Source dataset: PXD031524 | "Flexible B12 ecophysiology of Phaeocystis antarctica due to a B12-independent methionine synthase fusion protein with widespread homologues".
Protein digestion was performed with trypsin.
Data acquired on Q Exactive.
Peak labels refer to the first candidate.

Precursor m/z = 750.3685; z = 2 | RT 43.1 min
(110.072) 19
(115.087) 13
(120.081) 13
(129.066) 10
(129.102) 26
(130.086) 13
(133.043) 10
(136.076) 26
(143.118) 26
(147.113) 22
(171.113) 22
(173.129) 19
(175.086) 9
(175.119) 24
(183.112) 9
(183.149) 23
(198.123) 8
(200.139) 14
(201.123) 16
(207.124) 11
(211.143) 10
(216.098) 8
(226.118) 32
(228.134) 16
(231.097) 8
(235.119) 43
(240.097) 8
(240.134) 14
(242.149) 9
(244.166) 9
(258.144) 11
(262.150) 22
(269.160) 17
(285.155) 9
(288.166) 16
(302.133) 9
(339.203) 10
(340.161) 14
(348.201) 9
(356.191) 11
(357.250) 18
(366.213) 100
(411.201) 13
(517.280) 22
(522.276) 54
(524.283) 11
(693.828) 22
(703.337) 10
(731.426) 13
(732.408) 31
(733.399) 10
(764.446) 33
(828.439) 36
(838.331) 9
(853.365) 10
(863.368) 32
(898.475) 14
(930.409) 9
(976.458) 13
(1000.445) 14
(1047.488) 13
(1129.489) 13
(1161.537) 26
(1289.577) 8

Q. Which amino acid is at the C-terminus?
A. The residue is lysine (K).

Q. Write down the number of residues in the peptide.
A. 13 amino acid residues.

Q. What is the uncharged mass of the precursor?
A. 1498.722 Da [(m/z − 1.00728) × 2].

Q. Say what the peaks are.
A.
y1 +K: 147.113
y3 +PI: 357.250
y4 +C(+57.02): 517.280
y6 +AD: 703.337
y7 +C(+57.02): 863.368
y8 +I: 976.458
y9 +A: 1047.488
y10 +N: 1161.537
y12(2+) +PQ: 693.828
b2 +LP: 211.143
b3 +Q: 339.203
b5 +NA: 524.283
y1-H2O: 129.102
y1-NH3: 130.086
a2: 183.149
internal PQN: 340.161
internal PQNA: 411.201
imm C(cam): 133.043

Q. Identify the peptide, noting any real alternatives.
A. LPQNAIC(+57.02)ADC(+57.02)PIK (prob. 99%)

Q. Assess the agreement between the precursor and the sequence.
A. The deviation from the calculated m/z of 750.3709 is -3.2 ppm.

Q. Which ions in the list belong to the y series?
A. y1, y3, y4, y6, y7, y8, y9, y10 and y12.